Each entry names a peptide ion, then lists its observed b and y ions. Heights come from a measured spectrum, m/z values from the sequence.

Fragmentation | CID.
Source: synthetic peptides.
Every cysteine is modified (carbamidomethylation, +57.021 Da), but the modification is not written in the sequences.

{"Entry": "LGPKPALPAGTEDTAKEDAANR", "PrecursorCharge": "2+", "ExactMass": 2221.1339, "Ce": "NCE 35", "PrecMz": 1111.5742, "peakList": [[396.2605, 2, "b4"], [431.2361, 16, "y4"], [546.2631, 6, "y5"], [564.3504, 8, "b6"], [675.3057, 4, "y6"], [677.4344, 31, "b7"], [773.3606, 7, "y15^2+"], [803.4006, 3, "y7"], [829.9026, 1, "y16^2+"], [845.5244, 3, "b9"], [874.4377, 4, "y8"], [902.5458, 1, "b10"], [913.9476, 20, "y18^2+"], [975.4854, 35, "y9"], [977.9951, 2, "y19^2+"], [1003.5935, 2, "b11"], [1024.5184, 1, "b21^2+"], [1026.5215, 23, "y20^2+"], [1055.0322, 8, "y21^2+"], [1090.5123, 6, "y10"], [1132.6361, 3, "b12"], [1219.5549, 2, "y11"], [1247.6631, 20, "b13"], [1320.6027, 2, "y12"], [1348.7107, 1, "b14"], [1377.6240, 8, "y13"], [1419.7478, 2, "b15"], [1448.6611, 3, "y14"], [1545.7140, 100, "y15"], [1547.8428, 7, "b16"], [1658.7980, 11, "y16"], [1676.8854, 3, "b17"], [1729.8351, 3, "y17"], [1791.9124, 14, "b18"], [1826.8879, 43, "y18"], [1954.9829, 1, "y19"]]}

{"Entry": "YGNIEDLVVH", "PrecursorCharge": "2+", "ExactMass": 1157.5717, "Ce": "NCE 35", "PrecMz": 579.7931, "peakList": [[255.1452, 67, "y2"], [335.1350, 11, "b3"], [354.2136, 100, "y3"], [448.2191, 33, "b4"], [467.2976, 67, "y4"], [692.2886, 22, "b6"], [711.3672, 89, "y6"], [805.3727, 22, "b7"], [904.4411, 22, "b8"], [1003.5095, 44, "b9"]]}

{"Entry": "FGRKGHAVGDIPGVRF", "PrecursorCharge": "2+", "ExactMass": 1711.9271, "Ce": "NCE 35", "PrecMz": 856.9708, "peakList": [[361.1983, 2, "b3"], [489.2932, 2, "b4"], [575.3300, 9, "y5"], [676.8753, 1, "y13^2+"], [688.4141, 88, "y6"], [696.3807, 1, "b14^2+"], [754.4107, 3, "b7"], [774.4313, 14, "b15^2+"], [783.4366, 36, "y15^2+"], [803.4410, 1, "y7"], [910.5006, 1, "b9"], [959.5309, 2, "y9"], [1025.5276, 100, "b10"], [1030.5680, 2, "y10"], [1138.6116, 7, "b11"], [1167.6270, 2, "y11"], [1224.6484, 4, "y12"], [1352.7433, 4, "y13"]]}

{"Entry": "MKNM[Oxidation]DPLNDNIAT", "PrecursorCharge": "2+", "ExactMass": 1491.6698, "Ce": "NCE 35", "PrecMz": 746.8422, "peakList": [[260.1427, 4, "b2"], [418.2296, 2, "y4"], [521.2211, 5, "b4"], [533.2566, 2, "y5"], [538.2310, 1, "b9^2+"], [595.2524, 11, "b10^2+"], [636.2480, 52, "b5"], [647.2995, 7, "y6"], [651.7945, 100, "b11^2+"], [681.3219, 2, "y12^2+"], [687.3130, 81, "b12^2+"], [846.3848, 15, "b7"], [857.4363, 43, "y8"], [960.4277, 14, "b8"], [972.4633, 4, "y9"], [1075.4547, 11, "b9"], [1189.4977, 7, "b10"], [1233.5416, 10, "y11"], [1302.5817, 11, "b11"], [1373.6188, 1, "b12"]]}

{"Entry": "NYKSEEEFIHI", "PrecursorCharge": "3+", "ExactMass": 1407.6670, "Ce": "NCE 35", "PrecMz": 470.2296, "peakList": [[136.0744, 2, "immonium Y"], [265.1603, 15, "y4^2+"], [269.1608, 15, "y2"], [278.1135, 13, "b2"], [311.6452, 8, "b5^2+"], [329.6816, 5, "y5^2+"], [376.1665, 32, "b6^2+"], [382.2449, 32, "y3"], [394.2029, 6, "y6^2+"], [406.2085, 6, "b3"], [440.6878, 34, "b7^2+"], [458.7242, 65, "y7^2+"], [493.2405, 3, "b4"], [502.2402, 8, "y8^2+"], [514.2220, 7, "b8^2+"], [529.3133, 57, "y4"], [566.2877, 100, "y9^2+"], [622.2831, 7, "b5"], [639.2935, 17, "b10^2+"], [647.8193, 43, "y10^2+"], [658.3559, 29, "y5"], [751.3257, 9, "b6"], [787.3985, 4, "y6"], [880.3683, 5, "b7"]]}

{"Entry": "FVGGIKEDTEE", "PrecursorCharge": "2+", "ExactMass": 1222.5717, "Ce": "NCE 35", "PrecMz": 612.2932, "peakList": [[247.1441, 18, "b2"], [277.1030, 3, "y2"], [304.1656, 2, "b3"], [361.1870, 2, "b4"], [375.6613, 2, "y6^2+"], [378.1507, 2, "y3"], [423.7214, 2, "b8^2+"], [474.2711, 20, "b5"], [489.2247, 6, "y9^2+"], [493.1776, 1, "y4"], [538.7590, 34, "y10^2+"], [602.3661, 9, "b6"], [731.4086, 2, "b7"], [750.3152, 28, "y6"], [846.4356, 5, "b8"], [863.3993, 5, "y7"], [920.4207, 6, "y8"], [947.4833, 16, "b9"], [977.4422, 100, "y9"], [1076.5106, 44, "y10"]]}

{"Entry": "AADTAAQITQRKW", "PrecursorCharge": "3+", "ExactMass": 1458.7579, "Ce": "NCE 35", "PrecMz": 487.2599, "peakList": [[143.0815, 3, "b2"], [258.1085, 3, "b3"], [359.1561, 3, "b4"], [359.7034, 1, "y5^2+"], [430.1932, 3, "b5"], [515.7933, 15, "y8^2+"], [551.3118, 10, "y9^2+"], [601.8356, 25, "y10^2+"], [659.3491, 100, "y11^2+"], [694.8677, 8, "y12^2+"]]}

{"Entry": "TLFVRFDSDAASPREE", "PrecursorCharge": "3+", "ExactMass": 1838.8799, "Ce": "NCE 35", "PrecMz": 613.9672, "peakList": [[215.1390, 11, "b2"], [265.6321, 5, "y4^2+"], [309.1921, 8, "b5^2+"], [344.6667, 4, "y6^2+"], [362.2074, 4, "b3"], [380.1852, 3, "y7^2+"], [433.2041, 14, "y3"], [440.2398, 3, "b7^2+"], [461.2758, 3, "b4"], [481.2147, 3, "y9^2+"], [483.7558, 3, "b8^2+"], [530.2569, 57, "y4"], [538.7281, 1, "y10^2+"], [541.2693, 14, "b9^2+"], [576.7878, 30, "b10^2+"], [617.3770, 3, "b5"], [655.8224, 24, "b12^2+"], [688.3260, 33, "y6"], [690.3129, 9, "y12^2+"], [739.8472, 19, "y13^2+"], [759.3632, 6, "y7"], [782.3994, 3, "b14^2+"], [813.3813, 100, "y14^2+"], [846.9207, 1, "b15^2+"], [874.3901, 3, "y8"], [879.4723, 4, "b7"], [961.4221, 3, "y9"], [966.5043, 3, "b8"], [1081.5312, 5, "b9"], [1152.5684, 4, "b10"], [1223.6055, 3, "b11"]]}

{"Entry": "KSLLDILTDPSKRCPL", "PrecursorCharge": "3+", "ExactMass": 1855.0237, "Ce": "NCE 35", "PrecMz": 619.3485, "peakList": [[229.1547, 2, "y2"], [380.7104, 1, "y6^2+"], [429.2367, 78, "y7^2+"], [486.7502, 2, "y8^2+"], [537.2740, 3, "y9^2+"], [545.2864, 3, "y4"], [557.3293, 3, "b5"], [593.8161, 2, "y10^2+"], [650.3581, 14, "y11^2+"], [670.4134, 3, "b6"], [673.3814, 2, "y5"], [707.8716, 13, "y12^2+"], [760.4134, 4, "y6"], [764.4136, 13, "y13^2+"], [783.4974, 2, "b7"], [814.4454, 1, "b14^2+"], [820.9556, 27, "y14^2+"], [857.4662, 10, "y7"], [864.4717, 100, "y15^2+"], [972.4931, 2, "y8"], [999.5721, 23, "b9"], [1073.5408, 1, "y9"]]}

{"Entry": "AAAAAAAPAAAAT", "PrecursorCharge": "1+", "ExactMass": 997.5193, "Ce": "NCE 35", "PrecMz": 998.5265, "peakList": [[356.1928, 3, "b5"], [427.2299, 7, "b6"], [498.2671, 19, "b7"], [501.2667, 44, "y6"], [572.3038, 11, "y7"], [595.3198, 16, "b8"], [643.3409, 3, "y8"], [666.3569, 33, "b9"], [714.3781, 2, "y9"], [737.3940, 74, "b10"], [785.4152, 2, "y10"], [808.4312, 100, "b11"], [856.4523, 2, "y11"], [879.4683, 99, "b12"]]}

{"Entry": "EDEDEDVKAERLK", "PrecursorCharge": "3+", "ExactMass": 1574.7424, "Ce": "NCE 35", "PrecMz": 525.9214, "peakList": [[245.0768, 12, "b2"], [372.7400, 25, "y6^2+"], [422.2742, 62, "y7^2+"], [479.7876, 50, "y8^2+"], [480.6933, 12, "b8^2+"], [544.3090, 100, "y9^2+"], [601.8224, 100, "y10^2+"], [666.3437, 38, "y11^2+"], [715.3257, 25, "b12^2+"]]}

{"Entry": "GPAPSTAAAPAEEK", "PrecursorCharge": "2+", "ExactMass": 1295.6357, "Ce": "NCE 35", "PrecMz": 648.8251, "peakList": [[226.1186, 4, "b3"], [276.1554, 3, "y2"], [405.1980, 1, "y3"], [410.2034, 2, "b5"], [476.2351, 2, "y4"], [511.2511, 3, "b6"], [536.2695, 100, "y11^2+"], [571.7880, 13, "y12^2+"], [573.2878, 26, "y5"], [582.2882, 6, "b7"], [715.3621, 25, "y7"], [724.3624, 11, "b9"], [786.3992, 16, "y8"], [887.4469, 9, "y9"], [892.4523, 1, "b11"], [974.4789, 6, "y10"], [1021.4949, 5, "b12"], [1071.5317, 33, "y11"], [1142.5688, 5, "y12"], [1150.5375, 2, "b13"]]}

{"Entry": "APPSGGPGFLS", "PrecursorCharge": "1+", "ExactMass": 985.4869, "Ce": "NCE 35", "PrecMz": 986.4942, "peakList": [[467.2249, 2, "b6"], [520.2766, 14, "y5"], [564.2776, 2, "b7"], [577.2980, 7, "y6"], [621.2991, 4, "b8"], [634.3195, 5, "y7"], [768.3675, 48, "b9"], [818.4043, 43, "y9"], [881.4516, 100, "b10"], [915.4570, 42, "y10"]]}